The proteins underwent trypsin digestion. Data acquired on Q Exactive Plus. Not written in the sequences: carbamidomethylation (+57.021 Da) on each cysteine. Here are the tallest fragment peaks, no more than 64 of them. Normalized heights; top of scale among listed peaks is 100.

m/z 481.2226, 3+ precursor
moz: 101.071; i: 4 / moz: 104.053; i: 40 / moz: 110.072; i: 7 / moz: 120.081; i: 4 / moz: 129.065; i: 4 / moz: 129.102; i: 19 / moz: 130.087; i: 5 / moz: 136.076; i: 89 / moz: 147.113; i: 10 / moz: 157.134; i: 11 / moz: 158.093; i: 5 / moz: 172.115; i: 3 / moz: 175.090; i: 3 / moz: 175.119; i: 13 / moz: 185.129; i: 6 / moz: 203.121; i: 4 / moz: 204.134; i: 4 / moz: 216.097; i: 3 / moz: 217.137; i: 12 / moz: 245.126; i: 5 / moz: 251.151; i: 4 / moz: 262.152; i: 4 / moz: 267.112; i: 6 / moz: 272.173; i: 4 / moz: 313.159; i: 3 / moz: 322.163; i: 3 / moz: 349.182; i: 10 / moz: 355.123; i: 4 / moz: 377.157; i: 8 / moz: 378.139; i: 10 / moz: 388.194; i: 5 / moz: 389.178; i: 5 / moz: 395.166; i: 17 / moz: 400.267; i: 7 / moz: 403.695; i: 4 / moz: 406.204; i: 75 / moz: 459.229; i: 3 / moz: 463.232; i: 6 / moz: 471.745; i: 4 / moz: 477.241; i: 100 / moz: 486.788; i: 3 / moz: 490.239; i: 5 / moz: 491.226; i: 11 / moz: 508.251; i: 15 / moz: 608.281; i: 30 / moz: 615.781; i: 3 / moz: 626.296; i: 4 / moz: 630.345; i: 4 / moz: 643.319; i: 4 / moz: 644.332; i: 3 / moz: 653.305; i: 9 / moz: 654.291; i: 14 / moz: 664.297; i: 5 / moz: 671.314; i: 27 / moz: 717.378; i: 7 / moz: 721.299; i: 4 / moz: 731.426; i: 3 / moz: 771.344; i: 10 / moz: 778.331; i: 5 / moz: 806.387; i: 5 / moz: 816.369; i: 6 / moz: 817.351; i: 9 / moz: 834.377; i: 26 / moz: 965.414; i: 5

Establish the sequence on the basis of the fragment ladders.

Neutral mass 1440.646 Da (precursor m/z 481.2226, 3+).

y series, C-terminal residue first, counted from water plus a proton (19.018):
y1 175.119: +156.101 = R
y2 262.152: +87.033 = S
y3 349.182: +87.030 = S
y4 406.204: +57.022 = G
y5 477.241: +71.037 = A
y6 608.281: +131.040 = M
y7 771.344: +163.063 = Y
The last y ion falls 670.31 short of MH+, which corresponds to a gap of unknown composition

b ladder (N-terminus first), start = proton (1.007):
b? 395.166: +394.159 = a gap of unknown composition
b? 508.251: +113.085 = L/I
b? 671.314: +163.063 = Y
b? 834.377: +163.063 = Y
b? 965.414: +131.037 = M

Sequence with mass gaps: <394.159>LYYMAGSSR. Any L could be I.

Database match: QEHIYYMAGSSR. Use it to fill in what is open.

QEH accounts for the 394.159 gap (calc. 394.160).
Whole peptide: calculated 1440.646 Da, measured 1440.646.

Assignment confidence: 99%
Ion assignments: 101.071 = a1, 104.053 = M immonium, 110.072 = H immonium, 129.065 = int(AG), 136.076 = Y immonium, 158.093 = y1-NH3, 175.119 = y1, 216.097 = int(AGS), 245.126 = y2-NH3, 251.151 = int(HI), 262.152 = y2, 349.182 = y3, 377.157 = b3-H2O, 378.139 = b3-NH3, 388.194 = y4-H2O, 389.178 = y4-NH3, 395.166 = b3, 406.204 = y4, 459.229 = y5-H2O, 477.241 = y5, 490.239 = b4-H2O, 491.226 = b4-NH3, 508.251 = b4, 608.281 = y6, 643.319 = a5, 653.305 = b5-H2O, 654.291 = b5-NH3, 671.314 = b5, 771.344 = y7, 806.387 = a6, 816.369 = b6-H2O, 817.351 = b6-NH3, 834.377 = b6, 965.414 = b7